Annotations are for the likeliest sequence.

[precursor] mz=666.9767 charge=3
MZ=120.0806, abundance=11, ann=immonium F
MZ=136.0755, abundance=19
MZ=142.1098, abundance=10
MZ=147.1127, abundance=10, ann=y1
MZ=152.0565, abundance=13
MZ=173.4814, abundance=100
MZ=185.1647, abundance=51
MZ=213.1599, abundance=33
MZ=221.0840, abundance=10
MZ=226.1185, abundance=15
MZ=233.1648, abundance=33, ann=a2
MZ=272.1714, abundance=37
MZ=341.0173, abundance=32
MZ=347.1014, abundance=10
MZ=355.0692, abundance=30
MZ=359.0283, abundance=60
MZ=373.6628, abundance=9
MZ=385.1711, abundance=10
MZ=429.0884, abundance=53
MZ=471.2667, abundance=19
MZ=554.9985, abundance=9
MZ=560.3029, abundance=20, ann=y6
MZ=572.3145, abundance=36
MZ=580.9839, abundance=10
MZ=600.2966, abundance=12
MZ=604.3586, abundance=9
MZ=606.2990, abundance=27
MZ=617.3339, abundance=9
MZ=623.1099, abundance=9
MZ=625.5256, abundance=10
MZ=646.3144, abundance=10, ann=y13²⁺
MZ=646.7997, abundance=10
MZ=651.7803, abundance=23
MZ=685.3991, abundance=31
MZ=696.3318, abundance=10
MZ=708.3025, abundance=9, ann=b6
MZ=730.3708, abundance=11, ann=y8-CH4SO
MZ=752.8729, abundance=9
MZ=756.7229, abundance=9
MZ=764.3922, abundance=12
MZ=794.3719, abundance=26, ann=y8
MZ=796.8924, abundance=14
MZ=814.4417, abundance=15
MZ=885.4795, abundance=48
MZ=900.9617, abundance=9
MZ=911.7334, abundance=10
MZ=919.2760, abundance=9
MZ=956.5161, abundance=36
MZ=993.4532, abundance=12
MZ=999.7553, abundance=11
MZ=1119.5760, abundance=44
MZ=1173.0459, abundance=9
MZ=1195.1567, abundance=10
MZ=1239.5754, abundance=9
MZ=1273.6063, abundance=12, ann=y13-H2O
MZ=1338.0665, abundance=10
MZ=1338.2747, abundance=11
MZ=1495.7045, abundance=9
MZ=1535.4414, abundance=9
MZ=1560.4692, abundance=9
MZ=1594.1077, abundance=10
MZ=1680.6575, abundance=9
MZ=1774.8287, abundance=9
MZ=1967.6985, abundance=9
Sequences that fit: {"FLC[+57.0215]DATPGTEISM[+15.9949]TGPTGK": "toss-up"}

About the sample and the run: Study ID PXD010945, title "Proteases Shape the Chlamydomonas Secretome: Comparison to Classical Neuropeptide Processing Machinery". Sample from Chlamydomonas reinhardtii. Experimental condition: material: soluble secretome of mating gametes; extract: SDS-PAGE gel slice, tryptic digest. Digestion enzyme: trypsin. Acquisition details: instrument Orbitrap Fusion, fragmentation HCD.